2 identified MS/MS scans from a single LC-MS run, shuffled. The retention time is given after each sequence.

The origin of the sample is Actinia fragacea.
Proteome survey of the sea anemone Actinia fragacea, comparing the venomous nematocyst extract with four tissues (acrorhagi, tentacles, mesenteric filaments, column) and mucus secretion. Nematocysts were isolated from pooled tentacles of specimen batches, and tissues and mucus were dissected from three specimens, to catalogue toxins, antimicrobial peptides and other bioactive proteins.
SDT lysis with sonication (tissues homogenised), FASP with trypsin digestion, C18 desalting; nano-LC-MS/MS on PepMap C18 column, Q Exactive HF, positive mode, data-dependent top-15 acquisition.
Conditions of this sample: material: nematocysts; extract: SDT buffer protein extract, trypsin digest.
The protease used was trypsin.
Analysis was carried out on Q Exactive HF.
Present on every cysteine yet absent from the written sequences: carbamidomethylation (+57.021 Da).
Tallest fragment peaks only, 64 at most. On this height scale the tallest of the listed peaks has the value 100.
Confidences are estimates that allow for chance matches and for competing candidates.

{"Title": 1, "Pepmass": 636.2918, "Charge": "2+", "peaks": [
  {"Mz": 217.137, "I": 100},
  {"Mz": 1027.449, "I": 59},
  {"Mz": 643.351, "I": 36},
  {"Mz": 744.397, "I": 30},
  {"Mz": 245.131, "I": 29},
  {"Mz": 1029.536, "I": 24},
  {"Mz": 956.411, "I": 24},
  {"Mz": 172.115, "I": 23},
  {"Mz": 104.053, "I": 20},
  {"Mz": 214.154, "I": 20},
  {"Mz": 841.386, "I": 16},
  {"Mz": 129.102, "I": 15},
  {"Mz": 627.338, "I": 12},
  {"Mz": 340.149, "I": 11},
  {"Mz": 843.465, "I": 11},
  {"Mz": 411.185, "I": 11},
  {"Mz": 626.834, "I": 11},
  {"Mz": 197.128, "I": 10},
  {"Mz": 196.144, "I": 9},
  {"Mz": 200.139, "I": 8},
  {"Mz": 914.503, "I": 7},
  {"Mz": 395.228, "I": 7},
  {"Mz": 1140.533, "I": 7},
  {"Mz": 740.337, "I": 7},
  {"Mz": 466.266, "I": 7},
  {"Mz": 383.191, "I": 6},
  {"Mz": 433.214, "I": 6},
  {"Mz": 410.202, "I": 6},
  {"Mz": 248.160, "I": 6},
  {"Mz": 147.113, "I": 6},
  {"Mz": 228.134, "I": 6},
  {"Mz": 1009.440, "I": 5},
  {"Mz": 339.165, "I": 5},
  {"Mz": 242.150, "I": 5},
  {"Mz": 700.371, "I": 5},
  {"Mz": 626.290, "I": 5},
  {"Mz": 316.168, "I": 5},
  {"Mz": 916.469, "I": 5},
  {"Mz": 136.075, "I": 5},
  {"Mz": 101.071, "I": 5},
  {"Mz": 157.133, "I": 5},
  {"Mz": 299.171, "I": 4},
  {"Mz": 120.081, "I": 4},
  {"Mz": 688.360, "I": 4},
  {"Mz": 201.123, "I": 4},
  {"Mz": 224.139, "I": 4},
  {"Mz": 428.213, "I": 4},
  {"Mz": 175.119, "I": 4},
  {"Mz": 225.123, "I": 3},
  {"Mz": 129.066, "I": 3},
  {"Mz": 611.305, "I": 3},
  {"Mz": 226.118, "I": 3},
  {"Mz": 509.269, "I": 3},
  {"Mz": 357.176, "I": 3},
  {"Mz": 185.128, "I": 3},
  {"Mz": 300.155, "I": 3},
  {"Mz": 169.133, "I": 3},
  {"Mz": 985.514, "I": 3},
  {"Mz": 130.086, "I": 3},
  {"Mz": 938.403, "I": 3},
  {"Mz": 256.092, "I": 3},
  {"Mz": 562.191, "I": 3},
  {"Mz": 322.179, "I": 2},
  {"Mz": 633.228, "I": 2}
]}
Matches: {"MLADTNCAFTK": 0.99}
Peak labels: 217.137: a2; 1027.449: y9; 245.131: b2; 956.411: y8; 104.053: imm(M); 841.386: y7; 129.102: y1-H2O; 395.228: y3; 1140.533: y10; 740.337: y6; 466.266: y4; 248.160: y2; 147.113: y1; 1009.440: y9-H2O; 626.290: y5; 316.168: b3; 157.133: int(LA-CO); 120.081: imm(F); 185.128: int(LA); 300.155: int(LAD); 130.086: y1-NH3; 938.403: y8-H2O
Recorded at 34.6 min

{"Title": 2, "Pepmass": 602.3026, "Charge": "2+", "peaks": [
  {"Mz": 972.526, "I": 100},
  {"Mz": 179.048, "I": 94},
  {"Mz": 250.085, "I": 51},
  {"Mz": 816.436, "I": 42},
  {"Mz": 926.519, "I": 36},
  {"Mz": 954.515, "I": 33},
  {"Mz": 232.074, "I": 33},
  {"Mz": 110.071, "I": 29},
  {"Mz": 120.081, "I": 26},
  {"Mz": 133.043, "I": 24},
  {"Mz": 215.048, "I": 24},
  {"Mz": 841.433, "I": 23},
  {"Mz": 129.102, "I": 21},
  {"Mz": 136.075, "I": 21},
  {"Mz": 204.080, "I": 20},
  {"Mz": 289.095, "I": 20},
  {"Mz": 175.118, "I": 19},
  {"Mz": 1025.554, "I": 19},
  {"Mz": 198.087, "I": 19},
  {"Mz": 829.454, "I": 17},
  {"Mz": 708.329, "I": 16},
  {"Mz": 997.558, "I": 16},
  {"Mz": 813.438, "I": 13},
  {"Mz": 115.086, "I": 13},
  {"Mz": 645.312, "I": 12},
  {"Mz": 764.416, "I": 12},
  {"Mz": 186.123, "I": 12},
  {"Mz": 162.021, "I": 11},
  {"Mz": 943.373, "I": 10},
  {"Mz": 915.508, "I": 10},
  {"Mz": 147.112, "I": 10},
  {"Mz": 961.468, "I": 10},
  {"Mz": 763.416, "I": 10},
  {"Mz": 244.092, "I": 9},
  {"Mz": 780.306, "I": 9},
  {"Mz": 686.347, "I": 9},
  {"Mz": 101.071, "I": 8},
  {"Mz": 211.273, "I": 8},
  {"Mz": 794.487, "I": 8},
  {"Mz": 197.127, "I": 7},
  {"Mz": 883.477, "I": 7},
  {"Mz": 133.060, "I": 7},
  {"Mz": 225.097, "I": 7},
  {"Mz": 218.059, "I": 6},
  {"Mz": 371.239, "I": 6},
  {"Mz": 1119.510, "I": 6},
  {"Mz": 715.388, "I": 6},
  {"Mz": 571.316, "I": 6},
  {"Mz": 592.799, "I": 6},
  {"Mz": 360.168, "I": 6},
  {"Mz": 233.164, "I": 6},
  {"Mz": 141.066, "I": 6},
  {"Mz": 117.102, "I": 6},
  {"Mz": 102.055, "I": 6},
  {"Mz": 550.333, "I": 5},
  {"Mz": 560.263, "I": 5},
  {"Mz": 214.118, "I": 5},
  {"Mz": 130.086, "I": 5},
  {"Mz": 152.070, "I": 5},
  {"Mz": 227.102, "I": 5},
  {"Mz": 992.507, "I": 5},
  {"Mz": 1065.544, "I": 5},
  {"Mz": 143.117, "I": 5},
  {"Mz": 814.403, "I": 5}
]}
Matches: {"ACGVTRPVIAC": 0.99}
Peak labels: 972.526: y9; 179.048: y1; 250.085: y2; 816.436: y7; 926.519: a9; 954.515: b9; 232.074: b2; 133.043: imm(C(cam)); 841.433: b8; 204.080: a2; 289.095: b3; 1025.554: b10; 997.558: a10; 813.438: a8; 645.312: b6; 915.508: y8; 197.127: int(PV); 218.059: int(CG); 715.388: y6
Recorded at 30.1 min